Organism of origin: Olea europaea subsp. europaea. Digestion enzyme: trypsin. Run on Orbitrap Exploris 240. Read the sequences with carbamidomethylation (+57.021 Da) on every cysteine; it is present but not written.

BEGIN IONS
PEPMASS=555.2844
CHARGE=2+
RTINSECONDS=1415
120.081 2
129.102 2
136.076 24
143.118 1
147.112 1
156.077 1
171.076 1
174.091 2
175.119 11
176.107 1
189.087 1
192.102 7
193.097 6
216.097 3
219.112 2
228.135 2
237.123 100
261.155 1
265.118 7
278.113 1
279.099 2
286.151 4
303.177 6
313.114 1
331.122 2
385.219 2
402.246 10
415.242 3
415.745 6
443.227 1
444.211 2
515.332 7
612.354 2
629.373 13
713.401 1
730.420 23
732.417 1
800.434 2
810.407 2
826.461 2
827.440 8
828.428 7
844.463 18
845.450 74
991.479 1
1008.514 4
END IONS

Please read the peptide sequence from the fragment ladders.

The precursor ion (m/z 555.2844, charge 2+) has a neutral mass of 1108.554 Da.

We read the y series from the C-terminus, starting from water plus a proton (19.018):
y1 175.119: +156.101 = R
y2 303.177: +128.058 = Q
y3 402.246: +99.069 = V
y4 515.332: +113.086 = L/I
y5 629.373: +114.041 = N
y6 730.420: +101.047 = T
y7 845.450: +115.030 = tentatively D
y8 1008.514: +163.064 = Y
Remaining mass between the last y ion and MH+: 101.05 = T

Reading, N- to C-terminus: TY[115.030 Da]TNLVQR (unresolved stretches are given as masses). Read L as L or I.

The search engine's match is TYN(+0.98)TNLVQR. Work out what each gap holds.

115.030 = N(+0.98) (calculated 115.027)
The whole peptide comes to 1108.551 Da, against 1108.554 measured.

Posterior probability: 0.99
Peak annotations: 136.076 (Imm-Y), 175.119 (y1), 216.097 (internal TN), 228.135 (internal NL), 237.123 (a2), 265.118 (b2), 279.099 (internal YN(+0.98)), 286.151 (y2-NH3), 303.177 (y2), 313.114 (internal N(+0.98)TN-H2O), 331.122 (internal N(+0.98)TN), 385.219 (y3-NH3), 402.246 (y3), 444.211 (internal N(+0.98)TNL), 515.332 (y4), 629.373 (y5), 730.420 (y6), 827.440 (y7-H2O), 828.428 (y7-NH3), 845.450 (y7), 991.479 (y8-NH3), 1008.514 (y8)